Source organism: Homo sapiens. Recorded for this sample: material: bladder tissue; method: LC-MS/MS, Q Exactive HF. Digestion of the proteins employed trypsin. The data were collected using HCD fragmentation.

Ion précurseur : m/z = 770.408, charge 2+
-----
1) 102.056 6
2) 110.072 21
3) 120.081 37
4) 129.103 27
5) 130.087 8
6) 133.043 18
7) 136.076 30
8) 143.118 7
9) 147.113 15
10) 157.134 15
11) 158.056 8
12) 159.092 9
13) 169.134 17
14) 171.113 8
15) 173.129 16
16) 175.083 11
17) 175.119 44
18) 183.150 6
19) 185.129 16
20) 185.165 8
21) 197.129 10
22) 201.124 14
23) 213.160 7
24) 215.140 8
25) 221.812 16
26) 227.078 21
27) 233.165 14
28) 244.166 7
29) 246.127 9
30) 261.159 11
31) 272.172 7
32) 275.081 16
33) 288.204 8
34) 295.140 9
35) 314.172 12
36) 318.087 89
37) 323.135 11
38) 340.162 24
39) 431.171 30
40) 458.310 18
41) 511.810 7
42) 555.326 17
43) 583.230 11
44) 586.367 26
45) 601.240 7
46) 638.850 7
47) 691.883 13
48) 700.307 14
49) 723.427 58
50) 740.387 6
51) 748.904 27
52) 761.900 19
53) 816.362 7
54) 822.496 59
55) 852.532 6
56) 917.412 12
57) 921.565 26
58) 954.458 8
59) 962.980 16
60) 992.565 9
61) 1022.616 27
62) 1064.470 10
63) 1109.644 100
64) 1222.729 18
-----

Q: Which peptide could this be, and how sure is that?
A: [Carbamyl]-NC[Carbamidomethyl]ISTVVHQGLIR
Conf.: confident, 99%
Not ruled out: -

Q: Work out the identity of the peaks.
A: 175.119 is y1, 288.204 is y2, 458.310 is y4, 586.367 is y5, 723.427 is y6, 822.496 is y7, 921.565 is y8, 1022.616 is y9, 511.810 is y9++, 1109.644 is y10, 555.326 is y10++, 1222.729 is y11, 691.883 is y12++, 158.056 is b1, 318.087 is b2, 431.171 is b3, 601.240 is b5-H2O, 700.307 is b6-H2O, 761.900 is precursor-NH3++, 143.118 is internal GL-CO, 171.113 is internal GL, 173.129 is internal IS-CO, 201.124 is internal IS, 110.072 is imm(H), 133.043 is imm(C(cam))

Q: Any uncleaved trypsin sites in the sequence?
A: No missed cleavages.

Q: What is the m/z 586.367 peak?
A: m/z 586.367 is y5: the last 5 residues (QGLIR), charge 1+.

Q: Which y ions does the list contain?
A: y1, y2, y4, y5, y6, y7, y8, y9, y10, y11 and y12.

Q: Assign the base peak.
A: The signal at m/z 1109.644 corresponds to y10, namely the last 10 residues (STVVHQGLIR), charge 1+.